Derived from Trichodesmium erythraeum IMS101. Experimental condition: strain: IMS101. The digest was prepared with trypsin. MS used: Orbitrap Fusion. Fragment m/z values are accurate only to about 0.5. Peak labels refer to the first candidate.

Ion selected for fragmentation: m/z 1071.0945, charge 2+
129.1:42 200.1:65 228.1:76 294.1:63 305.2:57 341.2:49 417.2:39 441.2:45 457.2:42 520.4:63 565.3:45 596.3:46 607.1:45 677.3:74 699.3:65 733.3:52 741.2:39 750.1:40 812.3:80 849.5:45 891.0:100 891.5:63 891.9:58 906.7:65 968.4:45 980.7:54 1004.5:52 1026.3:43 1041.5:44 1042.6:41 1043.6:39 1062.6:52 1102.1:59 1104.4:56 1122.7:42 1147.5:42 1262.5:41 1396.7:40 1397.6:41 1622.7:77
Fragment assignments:
* 129.1 = y1-H2O
* 200.1 = a2
* 228.1 = b2
* 305.2 = y3
* 341.2 = b3
* 1396.7 = b12
* 1397.6 = b12 isotope
* 1622.7 = b14
Proposed peptides:
1. INLSDTLERPQEILTLSAK (fairly high)
Precursor mass error: +0.2 ppm | Explained intensity: 21% | Bond coverage: 5 of 18 | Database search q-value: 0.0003 | Protein match: Beta-ketoacyl synthase (Tery_3819, Q10Y11) | Observed mass: 2140.174 Da | Order not shown by the fragments: I1-N2, S4-E12, T15-L16, S17-K19